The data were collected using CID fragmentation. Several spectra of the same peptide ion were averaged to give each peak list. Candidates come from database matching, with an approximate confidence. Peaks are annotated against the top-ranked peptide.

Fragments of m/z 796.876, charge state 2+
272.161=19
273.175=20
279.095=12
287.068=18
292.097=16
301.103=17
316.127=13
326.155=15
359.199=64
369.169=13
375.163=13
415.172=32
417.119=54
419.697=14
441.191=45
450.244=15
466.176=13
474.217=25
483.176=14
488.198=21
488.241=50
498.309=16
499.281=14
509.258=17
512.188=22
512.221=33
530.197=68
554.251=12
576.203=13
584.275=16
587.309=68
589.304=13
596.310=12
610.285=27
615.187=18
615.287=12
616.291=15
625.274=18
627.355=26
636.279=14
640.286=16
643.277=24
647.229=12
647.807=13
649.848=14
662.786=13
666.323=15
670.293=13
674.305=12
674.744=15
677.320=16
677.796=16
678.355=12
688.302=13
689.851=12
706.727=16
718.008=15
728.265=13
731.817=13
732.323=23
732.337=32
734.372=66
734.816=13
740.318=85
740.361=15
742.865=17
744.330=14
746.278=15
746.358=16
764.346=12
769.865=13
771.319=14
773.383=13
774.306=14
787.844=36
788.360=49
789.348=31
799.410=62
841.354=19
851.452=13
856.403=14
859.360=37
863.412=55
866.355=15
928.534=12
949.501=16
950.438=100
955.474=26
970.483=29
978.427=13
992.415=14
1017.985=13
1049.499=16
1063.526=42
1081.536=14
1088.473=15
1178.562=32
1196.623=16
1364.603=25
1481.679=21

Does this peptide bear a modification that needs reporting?
Yes, the peptide has deamidation on N2.

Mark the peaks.
272.161 = y2+ +PR, 359.199 = y3+ +S, 488.241 = y4+ +E, 587.309 = y5+ +V, 734.372 = y6+ +F, 863.412 = y7+ +E, 950.438 = y8+ +S, 1063.526 = y9+ +L, 1178.562 = y10+ +D, 1364.603 = y12+ +GE, 740.318 = y13++ +N[Deamidated], 415.172 = b4+, 530.197 = b5+ +D, 643.277 = b6+ +L, 859.360 = b8+ +SE, 674.305 = y12-NH3++, 731.817 = y13-NH3++, 512.188 = b5-H2O+, 625.274 = b6-H2O+, 841.354 = b8-H2O+, 1088.473 = b10-NH3+, 615.287 = a6+, 787.844 = prec-H2O++, 788.360 = prec-NH3++, 417.119 = internal-N[Deamidated]GED

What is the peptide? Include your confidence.
IN[Deamidated]GEDLSEFVESPR
Match probability: 99%
Also possible: nothing close